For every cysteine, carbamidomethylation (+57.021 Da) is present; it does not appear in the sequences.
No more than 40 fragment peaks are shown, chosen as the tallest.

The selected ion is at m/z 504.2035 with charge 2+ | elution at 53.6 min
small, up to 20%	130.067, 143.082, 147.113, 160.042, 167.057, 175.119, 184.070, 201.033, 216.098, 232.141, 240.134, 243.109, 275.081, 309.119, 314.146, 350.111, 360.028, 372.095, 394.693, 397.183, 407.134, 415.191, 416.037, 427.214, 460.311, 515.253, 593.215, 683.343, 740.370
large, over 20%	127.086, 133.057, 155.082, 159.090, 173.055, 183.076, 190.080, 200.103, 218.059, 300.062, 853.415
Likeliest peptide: AQNTWGCGN
Probability: 99%
PTMs: only the fixed ones; Molecular formula: C40H58N14O15S; Theoretical neutral mass: 1006.3927 Da; Error: -0.2 ppm; Backbone bonds with an ion: 6 of 8; Source protein: Prelamin-A/C (LMNA, P02545); Order not shown by the fragments: A1-Q2, G8-N9
Peak identities: imm W (159.090), y2-NH3 (173.055), b2-NH3 (183.076), y2 (190.080), b2 (200.103), int. GCG (275.081), b3 (314.146), y3 (350.111), b4-H2O (397.183), y4 (407.134), b4 (415.191), y5 (593.215)

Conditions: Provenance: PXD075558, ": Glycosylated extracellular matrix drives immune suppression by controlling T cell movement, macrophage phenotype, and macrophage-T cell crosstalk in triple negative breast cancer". The sample originates from Homo sapiens. Digestion was done with trypsin. The peptides were measured on Q Exactive.